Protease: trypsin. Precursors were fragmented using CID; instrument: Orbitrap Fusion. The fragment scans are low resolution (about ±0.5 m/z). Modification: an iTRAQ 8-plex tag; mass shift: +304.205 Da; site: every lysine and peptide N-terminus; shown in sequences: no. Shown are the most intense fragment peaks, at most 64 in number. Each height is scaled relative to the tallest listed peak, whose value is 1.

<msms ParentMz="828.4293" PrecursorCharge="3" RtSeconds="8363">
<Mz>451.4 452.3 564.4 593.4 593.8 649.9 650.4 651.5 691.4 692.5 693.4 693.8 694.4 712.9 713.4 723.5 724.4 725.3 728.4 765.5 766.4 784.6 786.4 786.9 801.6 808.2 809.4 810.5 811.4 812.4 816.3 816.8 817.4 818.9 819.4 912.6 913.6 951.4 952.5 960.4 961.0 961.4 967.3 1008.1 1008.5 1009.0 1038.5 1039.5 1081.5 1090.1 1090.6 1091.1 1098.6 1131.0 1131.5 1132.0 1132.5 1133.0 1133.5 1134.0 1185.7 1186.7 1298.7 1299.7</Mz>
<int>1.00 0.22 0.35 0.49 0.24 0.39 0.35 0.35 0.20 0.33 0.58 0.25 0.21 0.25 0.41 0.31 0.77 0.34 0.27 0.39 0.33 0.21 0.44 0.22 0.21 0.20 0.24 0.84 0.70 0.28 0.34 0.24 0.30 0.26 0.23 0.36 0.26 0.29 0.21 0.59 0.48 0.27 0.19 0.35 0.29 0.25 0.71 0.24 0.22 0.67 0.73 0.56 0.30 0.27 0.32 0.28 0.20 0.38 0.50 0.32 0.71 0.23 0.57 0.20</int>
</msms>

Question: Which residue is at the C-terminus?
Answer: Lysine (K).

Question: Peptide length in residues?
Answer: 17 amino acid residues.

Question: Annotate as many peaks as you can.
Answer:
451.4: y1
810.5: b5
1038.5: b7
1185.7: y8
960.4: b15^2
693.4: b10^2
1298.7: b9 or y9
593.4: y8^2 or b8^2
786.4: b12^2
765.5: y4
649.9: y9^2 or b9^2
912.6: y5
564.4: y2
723.5: y10^2
1098.6: y7
951.4: b15-H2O^2
913.6: y5 isotope
712.9: b11-H2O^2
1039.5: b7 isotope
1186.7: y8 isotope

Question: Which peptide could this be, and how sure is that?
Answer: FDGGEEVFLSGEFNSLK
Confidence: 0.99